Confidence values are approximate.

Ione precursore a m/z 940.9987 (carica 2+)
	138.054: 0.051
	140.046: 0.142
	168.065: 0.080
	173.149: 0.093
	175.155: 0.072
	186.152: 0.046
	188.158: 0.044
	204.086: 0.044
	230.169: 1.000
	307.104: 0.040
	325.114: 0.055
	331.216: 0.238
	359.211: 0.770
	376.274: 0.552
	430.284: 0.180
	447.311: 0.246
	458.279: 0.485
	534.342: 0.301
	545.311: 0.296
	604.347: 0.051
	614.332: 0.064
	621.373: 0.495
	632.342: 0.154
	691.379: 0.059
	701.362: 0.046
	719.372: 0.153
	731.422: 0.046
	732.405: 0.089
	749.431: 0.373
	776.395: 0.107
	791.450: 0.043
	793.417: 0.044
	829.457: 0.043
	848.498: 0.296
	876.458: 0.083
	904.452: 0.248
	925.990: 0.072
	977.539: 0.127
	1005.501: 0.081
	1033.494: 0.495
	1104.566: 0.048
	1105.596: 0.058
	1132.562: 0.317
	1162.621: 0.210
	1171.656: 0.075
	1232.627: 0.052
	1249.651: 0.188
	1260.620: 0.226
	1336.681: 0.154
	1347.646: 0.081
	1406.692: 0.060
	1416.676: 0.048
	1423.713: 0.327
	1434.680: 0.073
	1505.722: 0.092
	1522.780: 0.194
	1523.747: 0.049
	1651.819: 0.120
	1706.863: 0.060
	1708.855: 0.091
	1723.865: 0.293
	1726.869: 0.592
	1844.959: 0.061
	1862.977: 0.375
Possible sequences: {"(tmt)-EVSSSGQEVQSSAK(tmt)": "confident"}
Modified residues: a TMT 6/10/11-plex tag on the N-terminus and a TMT 6/10/11-plex tag on K14; Elemental formula: C72[13C]8H135N19[15N]2O30; Error: -3.4 ppm; Matched intensity: 78%; Measured neutral mass: 1879.983 Da; Specificity: one end was not made by the enzyme; Residues the ladder does not order: none
Interpreted peaks:
mz,ion
376.27,y1
447.31,y2
534.34,y3
621.37,y4
749.43,y5
848.50,y6
977.54,y7
1105.60,y8
1162.62,y9
1249.65,y10
1336.68,y11
1423.71,y12
1522.78,y13
359.21,b1
458.28,b2
545.31,b3
632.34,b4
719.37,b5
776.40,b6
904.45,b7
1033.49,b8
1132.56,b9
1260.62,b10
1347.65,b11
1434.68,b12
1505.72,b13
604.35,y4-NH3
731.42,y5-H2O
732.41,y5-NH3
1232.63,y10-NH3
1406.69,y12-NH3
614.33,b4-H2O
701.36,b5-H2O
1416.68,b12-H2O
331.22,a1
430.28,a2
691.38,a5
876.46,a7
1005.50,a8
1104.57,a9
230.17,cleaved tag

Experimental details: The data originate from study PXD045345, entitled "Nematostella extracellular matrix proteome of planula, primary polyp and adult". Taxon: Nematostella vectensis. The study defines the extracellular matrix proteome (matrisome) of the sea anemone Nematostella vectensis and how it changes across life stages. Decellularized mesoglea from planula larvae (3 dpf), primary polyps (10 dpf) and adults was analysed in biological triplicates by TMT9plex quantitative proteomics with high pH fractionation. Sample details: material: decellularized mesoglea (extracellular matrix). Digestion was done with trypsin. Spectra from Q Exactive.